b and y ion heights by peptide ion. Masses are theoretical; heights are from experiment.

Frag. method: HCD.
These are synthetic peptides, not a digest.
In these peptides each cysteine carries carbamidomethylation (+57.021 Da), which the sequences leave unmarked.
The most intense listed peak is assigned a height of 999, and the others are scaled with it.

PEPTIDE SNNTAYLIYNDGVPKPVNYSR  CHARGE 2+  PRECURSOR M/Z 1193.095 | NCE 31
175.119|59 "y1", 202.082|64 "b2", 262.151|63 "y2", 316.125|46 "b3", 417.173|116 "b4",
425.214|52 "y3", 488.210|128 "b5", 539.257|109 "y4", 558.812|16 "y10^2", 638.326|24 "y5",
651.273|159 "b6", 735.378|575 "y6", 754.878|33 "y13^2", 764.357|164 "b7", 811.420|30 "y14^2",
863.473|40 "y7", 867.962|45 "y15^2", 877.441|100 "b8", 949.494|81 "y16^2", 960.526|999 "y8",
985.013|29 "y17^2", 1035.536|21 "y18^2", 1040.505|26 "b9", 1059.595|44 "y9", 1092.558|24 "y19^2",
1116.616|418 "y10", 1149.579|10 "y20^2", 1154.548|13 "b10", 1231.643|116 "y11", 1269.575|16 "b11",
1345.686|227 "y12", 1425.664|30 "b13", 1508.749|459 "y13", 1621.833|226 "y14", 1734.917|107 "y15",
1897.981|38 "y16", 1969.018|15 "y17"

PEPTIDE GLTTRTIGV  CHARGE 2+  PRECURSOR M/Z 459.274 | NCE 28
118.086|158 "y1", 171.113|197 "b2", 175.108|326 "y2", 272.160|43 "b3", 273.174|14 "y5^2",
288.192|16 "y3", 315.682|33 "b6^2", 373.208|13 "b4", 400.735|49 "b8^2", 529.309|38 "b5",
545.341|126 "y5", 630.357|236 "b6", 646.388|282 "y6", 743.441|266 "b7", 747.436|999 "y7",
800.462|161 "b8"

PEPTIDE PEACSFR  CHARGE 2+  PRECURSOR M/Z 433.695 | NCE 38
175.119|496 "y1", 227.103|322 "b2", 285.129|25 "y4^2", 298.140|63 "b3", 322.187|102 "y2",
409.219|162 "y3", 569.250|215 "y4", 640.287|973 "y5", 769.330|999 "y6"

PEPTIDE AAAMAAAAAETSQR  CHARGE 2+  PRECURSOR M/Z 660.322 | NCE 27
143.081|117 "b2", 175.119|191 "y1", 214.119|453 "b3", 303.178|55 "y2", 345.159|385 "b4",
390.210|86 "y3", 416.196|427 "b5", 487.233|372 "b6", 491.257|158 "y4", 558.270|283 "b7",
620.300|324 "y5", 629.308|188 "b8", 691.337|736 "y6", 700.345|67 "b9", 762.374|889 "y7",
833.411|924 "y8", 904.448|999 "y9", 975.485|755 "y10", 1106.526|95 "y11"

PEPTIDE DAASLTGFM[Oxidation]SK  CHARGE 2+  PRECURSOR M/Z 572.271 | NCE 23
147.113|21 "y1", 187.071|509 "b2", 234.145|43 "y2", 258.108|377 "b3", 345.140|226 "b4",
381.180|69 "y3", 400.205|40 "y7^2", 443.721|38 "y8^2", 458.225|104 "b5", 479.239|178 "y9^2",
528.249|91 "y4", 559.272|137 "b6", 585.270|565 "y5", 616.294|9 "b7", 686.318|999 "y6",
799.402|390 "y7", 886.434|700 "y8", 957.471|247 "y9"

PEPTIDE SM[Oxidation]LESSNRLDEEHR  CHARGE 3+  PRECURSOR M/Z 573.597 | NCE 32
175.119|73 "y1", 235.075|261 "b2", 285.635|2 "y4^2", 312.178|107 "y2", 348.159|40 "b3",
441.220|22 "y3", 477.201|9 "b4", 477.741|8 "y7^2", 534.763|15 "y8^2", 570.263|68 "y4",
578.279|52 "y9^2", 621.795|344 "y10^2", 685.290|17 "y5", 686.316|442 "y11^2", 742.858|999 "y12^2",
798.374|22 "y6", 816.376|10 "y13^2"

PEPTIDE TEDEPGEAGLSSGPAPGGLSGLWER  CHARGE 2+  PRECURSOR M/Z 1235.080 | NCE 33
175.119|167 "y1", 231.098|40 "b2", 304.162|86 "y2", 346.124|29 "b3", 475.167|46 "b4",
490.241|157 "y3", 572.220|16 "b5", 603.325|34 "y4", 629.241|55 "b6", 660.346|120 "y5",
747.378|186 "y6", 758.284|112 "b7", 829.321|136 "b8", 860.462|50 "y7", 886.342|67 "b9",
917.484|93 "y8", 974.505|82 "y9", 998.000|182 "y21^2", 999.427|80 "b10", 1071.558|999 "y10",
1142.595|51 "y11", 1239.648|318 "y12", 1296.670|369 "y13", 1383.702|335 "y14", 1470.734|459 "y15",
1583.818|67 "y16", 1640.839|250 "y17", 1711.876|163 "y18", 1840.919|24 "y19", 1994.993|36 "y21"

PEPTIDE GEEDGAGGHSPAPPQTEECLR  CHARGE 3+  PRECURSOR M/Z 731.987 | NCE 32
175.119|67 "y1", 187.071|240 "b2", 288.203|14 "y2", 316.114|39 "b3", 431.141|21 "b4",
448.234|54 "y3", 468.216|25 "y7^2", 497.697|24 "b11^2", 516.743|265 "y8^2", 533.215|20 "b12^2",
565.269|999 "y9^2", 577.276|100 "y4", 581.742|54 "b13^2", 630.268|20 "b14^2", 706.319|99 "y5",
761.359|20 "y13^2", 807.367|305 "y6", 810.301|58 "b9", 818.381|31 "y15^2", 853.899|17 "y16^2",
882.410|52 "y17^2", 897.333|97 "b10", 935.425|128 "y7", 939.924|57 "y18^2", 994.386|26 "b11",
1004.445|39 "y19^2", 1032.478|507 "y8", 1065.423|359 "b12", 1129.531|183 "y9", 1200.568|16 "y10",
1297.620|152 "y11", 1384.653|48 "y12"

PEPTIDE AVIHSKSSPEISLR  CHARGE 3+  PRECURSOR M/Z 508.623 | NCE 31
171.113|375 "b2", 175.119|145 "y1", 244.663|15 "y4^2", 284.197|35 "b3", 288.203|34 "y2",
357.711|748 "y6^2", 362.211|13 "b7^2", 375.235|357 "y3", 401.227|45 "y7^2", 405.727|59 "b8^2",
421.256|93 "b4", 454.253|14 "b9^2", 488.319|551 "y4", 508.288|161 "b5", 508.790|120 "y9^2",
518.775|60 "b10^2", 552.306|356 "y10^2", 575.317|11 "b11^2", 617.362|362 "y5", 620.836|999 "y11^2",
636.383|44 "b6", 677.378|495 "y12^2", 714.414|501 "y6", 723.415|30 "b7", 726.912|17 "y13^2",
801.446|117 "y7", 810.447|94 "b8", 888.479|292 "y8", 1016.573|151 "y9", 1036.542|30 "b10",
1103.605|223 "y10"